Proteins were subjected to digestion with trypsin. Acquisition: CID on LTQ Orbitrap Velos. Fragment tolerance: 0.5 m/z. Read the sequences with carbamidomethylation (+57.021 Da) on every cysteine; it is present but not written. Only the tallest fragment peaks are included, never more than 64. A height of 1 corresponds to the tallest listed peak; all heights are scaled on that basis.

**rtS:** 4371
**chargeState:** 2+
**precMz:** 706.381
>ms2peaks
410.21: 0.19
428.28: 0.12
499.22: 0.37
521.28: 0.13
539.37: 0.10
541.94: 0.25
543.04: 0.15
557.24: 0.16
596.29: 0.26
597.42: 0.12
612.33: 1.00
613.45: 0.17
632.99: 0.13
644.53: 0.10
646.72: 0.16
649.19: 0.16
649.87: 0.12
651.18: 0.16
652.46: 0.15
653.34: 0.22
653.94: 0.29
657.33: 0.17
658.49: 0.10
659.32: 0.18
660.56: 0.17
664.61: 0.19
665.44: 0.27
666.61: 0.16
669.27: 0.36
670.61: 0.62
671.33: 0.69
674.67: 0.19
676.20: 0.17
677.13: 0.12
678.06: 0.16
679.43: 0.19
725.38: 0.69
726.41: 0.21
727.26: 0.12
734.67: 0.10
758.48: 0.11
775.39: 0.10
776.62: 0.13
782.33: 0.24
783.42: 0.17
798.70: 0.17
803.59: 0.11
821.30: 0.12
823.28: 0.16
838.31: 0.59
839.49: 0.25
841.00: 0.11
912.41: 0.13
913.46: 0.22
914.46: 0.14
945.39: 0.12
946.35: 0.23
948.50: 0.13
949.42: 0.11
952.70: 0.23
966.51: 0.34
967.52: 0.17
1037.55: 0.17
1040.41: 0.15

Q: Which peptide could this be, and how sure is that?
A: EGSTAQLIINTEK[+8.0142]
Assignment confidence: 99%
Other candidates: none in contention

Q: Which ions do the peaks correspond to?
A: y4 (499.22) | y5 (612.33) | b7-H2O (669.27) | y6 (725.38) | y6+i (726.41) | b8-H2O (782.33) | y7 (838.31) | y7+i (839.49) | b9 (913.46) | b9+i (914.46) | y8-H2O (948.50) | y8 (966.51) | y8+i (967.52) | y9 (1037.55)

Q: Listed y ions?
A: y4, y5, y6, y7, y8 and y9.

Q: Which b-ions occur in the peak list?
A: b9.

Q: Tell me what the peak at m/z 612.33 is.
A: The signal at m/z 612.33 corresponds to y5, namely the last 5 residues (INTEK), charge 1+.

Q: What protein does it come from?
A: AP-3 complex subunit beta-1 (AP3B1, O00203), residues 1064 to 1076.